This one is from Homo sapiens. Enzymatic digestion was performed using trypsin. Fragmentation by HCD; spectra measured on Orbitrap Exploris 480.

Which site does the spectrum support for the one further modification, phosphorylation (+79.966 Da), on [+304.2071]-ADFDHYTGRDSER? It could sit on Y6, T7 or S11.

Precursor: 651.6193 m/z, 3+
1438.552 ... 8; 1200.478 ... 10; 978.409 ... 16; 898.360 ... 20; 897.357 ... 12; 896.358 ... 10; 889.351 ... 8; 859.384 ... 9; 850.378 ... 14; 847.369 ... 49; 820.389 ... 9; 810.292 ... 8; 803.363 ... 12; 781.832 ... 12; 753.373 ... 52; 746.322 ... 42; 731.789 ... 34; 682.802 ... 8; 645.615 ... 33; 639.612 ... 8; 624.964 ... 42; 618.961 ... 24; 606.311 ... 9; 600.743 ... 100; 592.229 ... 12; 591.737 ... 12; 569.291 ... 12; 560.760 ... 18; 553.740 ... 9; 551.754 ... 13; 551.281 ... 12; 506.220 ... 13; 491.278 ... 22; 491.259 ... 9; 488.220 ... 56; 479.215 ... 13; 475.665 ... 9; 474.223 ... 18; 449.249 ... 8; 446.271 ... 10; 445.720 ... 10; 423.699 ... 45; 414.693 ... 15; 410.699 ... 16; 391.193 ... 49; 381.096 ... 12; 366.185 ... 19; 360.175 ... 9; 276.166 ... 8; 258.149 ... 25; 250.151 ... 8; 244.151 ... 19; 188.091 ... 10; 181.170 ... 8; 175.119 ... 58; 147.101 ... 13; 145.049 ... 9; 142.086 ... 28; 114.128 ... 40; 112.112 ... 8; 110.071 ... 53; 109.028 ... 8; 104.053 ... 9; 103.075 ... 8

The modification resides on Y6; written in full, [+304.2071]-ADFDHY[+79.9663]TGRDSER. Supporting ion data: y7++ at 410.699 and y7+ at 820.389. Fit: Y6, not T7. A fit to y3+ at 391.193, y7++ at 410.699 and y4+ at 506.220 is obtained with Y6 and not with S11.

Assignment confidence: near certain
Interpreted peaks: y1+ +R = 175.119; y3+ +SE = 391.193; y4+ +D = 506.220; y6++ +GR = 360.175; y7+ +T = 820.389; y7++ = 410.699; y9+ +HY[+79.9663] = 1200.478; y9++ = 600.743; y11++ +FD = 731.789; b2+ +[+304.2071]-AD = 491.278; b4+ +FD = 753.373; b5++ +H = 445.720; b10++ = 781.832; y7-NH3+ = 803.363; y9-H2O++ = 591.737; y9-NH3++ = 592.229; prec-H3PO4+++ = 618.961; prec-H2O+++ = 645.615; HY[+79.9663] internal = 381.096; imm H = 110.071